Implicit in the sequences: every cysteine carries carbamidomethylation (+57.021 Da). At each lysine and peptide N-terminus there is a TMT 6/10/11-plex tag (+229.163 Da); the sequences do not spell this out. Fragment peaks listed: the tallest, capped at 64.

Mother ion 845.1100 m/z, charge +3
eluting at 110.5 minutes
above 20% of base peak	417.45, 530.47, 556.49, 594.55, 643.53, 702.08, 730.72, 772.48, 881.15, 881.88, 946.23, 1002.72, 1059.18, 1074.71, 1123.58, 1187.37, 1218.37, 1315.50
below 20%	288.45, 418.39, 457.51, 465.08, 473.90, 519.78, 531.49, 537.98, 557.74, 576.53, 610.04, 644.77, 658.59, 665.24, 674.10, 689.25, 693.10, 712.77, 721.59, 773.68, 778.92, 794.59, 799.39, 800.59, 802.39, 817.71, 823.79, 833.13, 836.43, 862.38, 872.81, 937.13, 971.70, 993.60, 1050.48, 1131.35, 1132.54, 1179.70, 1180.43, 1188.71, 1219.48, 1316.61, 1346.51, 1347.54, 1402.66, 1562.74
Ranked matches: {"QVVSSSEQLQSCQAEIIELR": 0.99}
Formula: C103[13C]4H182N29[15N]O38S | Calculated monoisotopic mass: 2532.3057 Da | Precursor mass error: +1.0 ppm | Matched intensity: 72% | Bonds covered: 14 of 19 | Observed mass: 2532.308 Da | Residues the ladder does not order: Q1-V2, Q13-A14, E15-I16
Explained peaks: y2 288.45, y3 417.45, y3 13C 418.39, b2 457.51, y4 530.47, y4 13C 531.49, b3 556.49, b9²⁺ 594.55, y10²⁺ 610.04, y5 or b4 643.53, b10²⁺ 658.59, y11-H2O²⁺ 665.24, y11²⁺ 674.10, b11-H2O²⁺ 693.10, b11²⁺ 702.08, y12-H2O²⁺ 721.59, y12²⁺ or b5 730.72, y6 772.48, y6 13C 773.68, y13²⁺ 794.59, b6 817.71, b14²⁺ 881.88, b15-H2O²⁺ or y16-H2O²⁺ 937.13, y16²⁺ or b15²⁺ 946.23, y8 971.70, b16-H2O²⁺ 993.60, b16²⁺ 1002.72, b17²⁺ 1059.18, b8 1074.71, b18²⁺ 1123.58, b19²⁺ 1180.43, b11 1402.66, b12 1562.74

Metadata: The specimen is from Homo sapiens. Cleaved with trypsin. These are CID spectra acquired on Orbitrap Fusion. Fragment m/z values are accurate only to about 0.5.